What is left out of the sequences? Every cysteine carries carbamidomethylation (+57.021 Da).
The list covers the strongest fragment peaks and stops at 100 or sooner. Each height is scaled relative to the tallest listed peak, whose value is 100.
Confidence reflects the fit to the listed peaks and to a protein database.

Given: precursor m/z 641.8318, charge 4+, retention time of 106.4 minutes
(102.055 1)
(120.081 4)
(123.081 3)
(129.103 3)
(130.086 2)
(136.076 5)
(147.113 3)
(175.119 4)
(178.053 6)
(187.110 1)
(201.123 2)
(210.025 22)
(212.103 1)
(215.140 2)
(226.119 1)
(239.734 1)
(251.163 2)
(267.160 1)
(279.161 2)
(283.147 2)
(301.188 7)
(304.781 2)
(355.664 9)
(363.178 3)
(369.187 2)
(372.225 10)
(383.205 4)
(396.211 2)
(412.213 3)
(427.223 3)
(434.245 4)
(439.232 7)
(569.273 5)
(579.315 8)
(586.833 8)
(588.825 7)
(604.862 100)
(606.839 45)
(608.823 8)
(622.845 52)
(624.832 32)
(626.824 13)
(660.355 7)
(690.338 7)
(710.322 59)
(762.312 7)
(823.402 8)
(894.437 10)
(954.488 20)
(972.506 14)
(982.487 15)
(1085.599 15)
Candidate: HRTDAEIAQSAEVALSELRDPQK
Estimated confidence: very likely, 90%
Molecular formula: C107H178N34O39 | Precursor mass error: -0.4 ppm | Matched intensity: 29%
Interpreted peaks:
710.322	b6
954.488	y8-18
1085.599	y9
972.506	y8
372.225	y3
894.437	b8
355.664	b6^2+
823.402	b7
434.245	y7-18^2+
129.103	y1-18
412.213	b7^2+
147.113	y1
369.187	int. RDP
130.086	y1-17
102.055	E immonium

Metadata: This one is from Chlamydomonas reinhardtii. Conditions of this sample: material: isolated lipid droplets; treatment: nitrogen starvation; genotype: abhd1-1 knockout. The proteins had been digested by trypsin. Mass spectrometer: Q Exactive HF.